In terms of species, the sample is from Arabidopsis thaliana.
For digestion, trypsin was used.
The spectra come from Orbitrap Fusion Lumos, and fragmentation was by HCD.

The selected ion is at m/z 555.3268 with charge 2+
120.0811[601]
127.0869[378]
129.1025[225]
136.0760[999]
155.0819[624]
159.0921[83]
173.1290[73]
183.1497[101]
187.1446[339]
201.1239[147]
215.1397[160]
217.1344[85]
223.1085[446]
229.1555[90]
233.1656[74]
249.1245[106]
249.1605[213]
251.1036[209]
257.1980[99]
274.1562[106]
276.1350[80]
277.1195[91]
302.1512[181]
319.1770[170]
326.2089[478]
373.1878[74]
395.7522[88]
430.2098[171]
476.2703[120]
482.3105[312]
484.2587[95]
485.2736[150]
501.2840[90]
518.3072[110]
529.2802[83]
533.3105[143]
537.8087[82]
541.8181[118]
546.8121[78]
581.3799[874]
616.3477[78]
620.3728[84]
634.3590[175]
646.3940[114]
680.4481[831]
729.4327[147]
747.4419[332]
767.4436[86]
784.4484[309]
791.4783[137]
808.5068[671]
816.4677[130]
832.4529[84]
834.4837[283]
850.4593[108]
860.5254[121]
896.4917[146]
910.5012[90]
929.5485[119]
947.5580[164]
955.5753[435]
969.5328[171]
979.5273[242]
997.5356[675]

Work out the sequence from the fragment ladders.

Since the precursor at m/z 555.3268 has charge 2+, its neutral mass is 1108.639 Da.

y series, read from the C-terminus, beginning at water plus a proton (19.018):
y2 229.1555: +210.1377 = maybe L/I + P; order not shown
y3 326.2089: +97.0534 = P
y4 482.3105: +156.1016 = R
y5 581.3799: +99.0694 = V
y6 680.4481: +99.0682 = V
y7 808.5068: +128.0587 = Q
y8 955.5753: +147.0685 = F
MH+ minus the last y ion: 154.07 = maybe G + P; order not shown

Beginning at a proton (1.007), read the b ions from the N-terminus:
b2 155.0819: +154.0746 = maybe G + P; order not shown
b3 302.1512: +147.0693 = F
b4 430.2098: +128.0586 = Q
b5 529.2802: +99.0704 = V
b7 784.4484: +255.1682 = maybe R + V; order not shown
From the last b ion up to MH+ less water: 307.19 = a gap (residues unknown)

Together the steps give <gap 154.0746>FQVVRP<gap 210.1377>, with each open stretch written as its mass.

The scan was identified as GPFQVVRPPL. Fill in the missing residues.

The gap of 154.0746 is GP, calculated 154.074.
The gap of 210.1377 is PL, calculated 210.137.
Calculated mass 1108.639 Da; observed 1108.639 Da.

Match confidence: confident
Labelled peaks: 120.0811: immonium F, 127.0869: a2, 155.0819: b2, 229.1555: y2, 274.1562: a3, 276.1350: int FQ, 302.1512: b3, 326.2089: y3, 373.1878: int PFQ, 430.2098: b4, 482.3105: y4, 501.2840: a5, 518.3072: y9-17(2+), 529.2802: b5, 546.8121: p-17(2+), 581.3799: y5, 680.4481: y6, 784.4484: b7, 791.4783: y7-17, 808.5068: y7, 955.5753: y8